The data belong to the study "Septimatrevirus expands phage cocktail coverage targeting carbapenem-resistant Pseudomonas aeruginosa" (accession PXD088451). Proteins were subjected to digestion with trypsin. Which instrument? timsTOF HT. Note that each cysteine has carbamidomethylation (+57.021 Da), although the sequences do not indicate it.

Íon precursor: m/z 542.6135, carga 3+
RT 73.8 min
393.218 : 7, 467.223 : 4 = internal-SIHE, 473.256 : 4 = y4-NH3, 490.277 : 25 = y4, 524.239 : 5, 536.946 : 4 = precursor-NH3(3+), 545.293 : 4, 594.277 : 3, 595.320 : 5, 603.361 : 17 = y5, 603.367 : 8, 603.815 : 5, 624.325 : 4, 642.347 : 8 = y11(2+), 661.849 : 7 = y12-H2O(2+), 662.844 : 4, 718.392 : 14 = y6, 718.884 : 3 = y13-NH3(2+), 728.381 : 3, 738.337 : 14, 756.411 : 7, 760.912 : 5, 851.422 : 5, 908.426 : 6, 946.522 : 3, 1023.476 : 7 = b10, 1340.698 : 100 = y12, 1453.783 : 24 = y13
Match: DGLGSIHEVDLPAFR
How sure: 0.99
Modifications: none | Elemental formula: C72H112N20O23 | Intensity explained: 71% | Protein match: Uncharacterized protein (A0A6M4B9T0) | Cleavage: one end was not made by the enzyme | Order not shown by the fragments: D1-G2, S5-V9, P12-R15